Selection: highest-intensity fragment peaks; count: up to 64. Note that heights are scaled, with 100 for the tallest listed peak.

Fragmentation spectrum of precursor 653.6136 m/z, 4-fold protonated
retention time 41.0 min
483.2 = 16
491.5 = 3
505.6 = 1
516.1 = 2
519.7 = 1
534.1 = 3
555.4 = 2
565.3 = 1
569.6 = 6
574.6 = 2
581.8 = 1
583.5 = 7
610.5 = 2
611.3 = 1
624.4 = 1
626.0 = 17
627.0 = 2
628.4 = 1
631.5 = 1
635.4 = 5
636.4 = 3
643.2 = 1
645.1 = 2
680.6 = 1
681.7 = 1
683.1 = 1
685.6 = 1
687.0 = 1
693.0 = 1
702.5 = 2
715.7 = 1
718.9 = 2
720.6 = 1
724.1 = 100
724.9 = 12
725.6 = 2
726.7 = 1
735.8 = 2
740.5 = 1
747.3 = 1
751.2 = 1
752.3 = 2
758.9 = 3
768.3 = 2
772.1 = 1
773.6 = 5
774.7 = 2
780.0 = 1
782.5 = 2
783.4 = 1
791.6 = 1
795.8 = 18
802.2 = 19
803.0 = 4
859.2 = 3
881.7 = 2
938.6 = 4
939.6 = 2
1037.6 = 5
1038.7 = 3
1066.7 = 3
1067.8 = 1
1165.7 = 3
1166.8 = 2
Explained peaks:
626.0  y11^2+
724.1  y13^2+ +PV
483.2  y13^3+
773.6  y14^2+ +V
802.2  y15^2+ +G
795.8  y23^3+
782.5  b8
1066.7  b11 +NIG
534.1  b11^2+
1165.7  b12 +V
583.5  b12^2+
783.4  b8 M+1
1067.8  b11 M+1
1166.8  b12 M+1
Proposed peptide: VKPGMLGVNIGVPVPREPFSFGGTR (confidence 99%)
Elemental formula: C119H191N33O31S; Calculated mass: 2610.4104 Da; Intensity explained: 65%; Bonds covered: 6 of 24; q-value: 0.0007; Organism: Mesomycoplasma hyopneumoniae; Precursor neutral mass: 2610.425 Da; Order not fixed by the main ion series: V1-K2, P3-V8, N9-I10, P13-V14, P15-R25

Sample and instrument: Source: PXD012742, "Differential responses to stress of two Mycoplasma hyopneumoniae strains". Species in the dataset: Mesomycoplasma hyopneumoniae J and Mesomycoplasma hyopneumoniae 7448. The study compares proteome responses to heat and oxidative stress between a pathogenic (7448) and a non-pathogenic (J) strain of Mycoplasma hyopneumoniae. Cultures of each strain were grown under control or stress conditions, with biological replicates each analysed twice by LC-MS/MS. Experimental condition: strain: 7448; treatment: control (no stress). Digestion enzyme: trypsin. Acquired on LTQ Orbitrap Elite with CID. Fragment tolerance: 0.5 m/z.